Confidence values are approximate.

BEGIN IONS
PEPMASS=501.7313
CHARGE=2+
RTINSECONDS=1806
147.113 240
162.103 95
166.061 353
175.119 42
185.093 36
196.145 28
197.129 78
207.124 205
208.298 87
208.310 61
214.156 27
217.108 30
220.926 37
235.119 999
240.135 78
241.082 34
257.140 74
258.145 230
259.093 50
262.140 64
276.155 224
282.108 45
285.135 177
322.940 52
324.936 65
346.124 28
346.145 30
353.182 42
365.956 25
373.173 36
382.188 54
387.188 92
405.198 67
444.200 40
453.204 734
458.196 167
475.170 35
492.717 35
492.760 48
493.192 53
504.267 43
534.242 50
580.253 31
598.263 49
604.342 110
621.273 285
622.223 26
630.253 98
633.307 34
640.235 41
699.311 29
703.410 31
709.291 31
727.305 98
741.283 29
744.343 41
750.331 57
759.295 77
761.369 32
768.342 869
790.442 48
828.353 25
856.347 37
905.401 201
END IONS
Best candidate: PHFSEEEK - 99%
Mass error: +2.6 ppm
Intensity explained: 71%
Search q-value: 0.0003
Species: Mus musculus
Neutral mass: 1001.448 Da
Peptide ends: one end was not made by the enzyme
Residues the ladder does not order: none
Assigned peaks: 147.113: y1 | 207.124: a2 | 217.108: b2-H2O | 235.119: b2 | 241.082: internal-EE-H2O | 257.140: internal-HF-CO | 258.145: y2-H2O | 259.093: internal-EE | 276.155: y2 | 285.135: internal-HF | 346.124: internal-SEE | 382.188: b3 | 387.188: y3-H2O | 405.198: y3 | 444.200: y7-H2O++ | 453.204: y7++ | 475.170: internal-SEEE | 493.192: internal-FSEE | 534.242: y4 | 580.253: b5-H2O | 598.263: b5 | 621.273: y5 | 699.311: a6 | 709.291: b6-H2O | 727.305: b6 | 750.331: y6-H2O | 768.342: y6 | 828.353: a7 | 856.347: b7 | 905.401: y7

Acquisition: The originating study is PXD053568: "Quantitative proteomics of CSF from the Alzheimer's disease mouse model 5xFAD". Sample species: Mus musculus. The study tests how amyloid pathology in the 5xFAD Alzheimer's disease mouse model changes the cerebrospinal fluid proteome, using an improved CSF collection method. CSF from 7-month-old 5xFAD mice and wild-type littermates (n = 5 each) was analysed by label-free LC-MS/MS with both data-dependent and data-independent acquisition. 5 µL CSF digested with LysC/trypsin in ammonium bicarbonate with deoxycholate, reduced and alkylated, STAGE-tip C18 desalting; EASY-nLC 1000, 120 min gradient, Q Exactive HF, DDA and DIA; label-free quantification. Sample conditions: material: cerebrospinal fluid. Proteolysis was carried out with trypsin. Fragment spectra were generated by HCD and measured on Q Exactive HF.